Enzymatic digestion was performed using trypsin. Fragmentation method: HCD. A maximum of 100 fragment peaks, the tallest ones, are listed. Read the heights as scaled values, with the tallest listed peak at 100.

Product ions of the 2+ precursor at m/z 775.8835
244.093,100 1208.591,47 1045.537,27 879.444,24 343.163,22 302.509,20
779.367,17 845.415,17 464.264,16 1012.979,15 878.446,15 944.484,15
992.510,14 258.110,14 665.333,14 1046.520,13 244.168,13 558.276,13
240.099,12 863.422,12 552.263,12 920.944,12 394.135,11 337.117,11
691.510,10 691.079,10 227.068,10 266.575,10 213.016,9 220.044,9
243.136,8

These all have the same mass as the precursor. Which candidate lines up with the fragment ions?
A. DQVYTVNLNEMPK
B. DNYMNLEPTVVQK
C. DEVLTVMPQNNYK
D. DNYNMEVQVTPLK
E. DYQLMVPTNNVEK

Option: A; peptide: DQVYTVNLNEMPK. Number of matched b and y ions: 7 for A, 0 for B, 1 for C, 0 for D and 0 for E.

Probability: 0.99
Peak identities: 244.093 b2, 1208.591 y10, 1045.537 y9, 343.163 b3, 845.415 y7, 944.484 y8, 244.168 y2, 227.068 b2-NH3